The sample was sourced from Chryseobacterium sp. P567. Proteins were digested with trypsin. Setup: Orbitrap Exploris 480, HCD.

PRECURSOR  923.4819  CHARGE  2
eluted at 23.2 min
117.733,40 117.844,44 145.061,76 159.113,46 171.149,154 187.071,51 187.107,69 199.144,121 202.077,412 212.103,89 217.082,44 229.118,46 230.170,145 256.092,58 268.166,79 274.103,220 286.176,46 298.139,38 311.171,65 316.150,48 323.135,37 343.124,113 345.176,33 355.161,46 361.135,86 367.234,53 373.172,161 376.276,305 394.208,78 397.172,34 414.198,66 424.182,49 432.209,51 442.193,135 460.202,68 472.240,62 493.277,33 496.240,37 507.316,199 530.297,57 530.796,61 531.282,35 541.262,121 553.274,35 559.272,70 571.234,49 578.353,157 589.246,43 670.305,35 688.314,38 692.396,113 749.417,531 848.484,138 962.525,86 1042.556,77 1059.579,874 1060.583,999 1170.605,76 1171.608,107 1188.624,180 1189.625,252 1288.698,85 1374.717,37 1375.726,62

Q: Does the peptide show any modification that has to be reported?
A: Yes, record a TMT 6/10/11-plex tag on K16.

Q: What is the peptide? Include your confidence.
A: VVSGESVEPNVGNAMK(tmt)
Match probability: 99%

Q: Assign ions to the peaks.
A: 145.061 -> int. SG; 159.113 -> int. VS-CO; 171.149 -> a2; 187.071 -> int. GE; 187.107 -> int. VS; 199.144 -> b2; 212.103 -> int. PN; 217.082 -> int. ES; 229.118 -> int. VE; 230.170 -> cleaved tag; 256.092 -> int. SGE-H2O; 268.166 -> b3-H2O; 274.103 -> int. SGE; 286.176 -> b3; 298.139 -> int. ESV-H2O; 311.171 -> int. PNV; 316.150 -> int. ESV; 361.135 -> int. SGES; 373.172 -> int. VSGE; 376.276 -> y1; 472.240 -> b5; 507.316 -> y2; 530.297 -> y8²⁺; 530.796 -> y8²⁺ isotope; 541.262 -> b6-H2O; 553.274 -> int. PNVGNA; 559.272 -> b6; 578.353 -> y3; 692.396 -> y4; 749.417 -> y5; 848.484 -> y6; 962.525 -> y7; 1042.556 -> y8-NH3; 1059.579 -> y8; 1060.583 -> y8 isotope; 1170.605 -> y9-H2O; 1171.608 -> y9-NH3; 1188.624 -> y9; 1189.625 -> y9 isotope; 1374.717 -> y11; 1375.726 -> y11 isotope

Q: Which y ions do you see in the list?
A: y1, y2, y3, y4, y5, y6, y7, y8, y9 and y11.

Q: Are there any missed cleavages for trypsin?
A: Count: 0.

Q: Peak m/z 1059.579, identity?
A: It is y8 at m/z 1059.579: the last 8 residues (PNVGNAMK), charge 1+.

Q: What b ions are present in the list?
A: b2, b3, b5 and b6.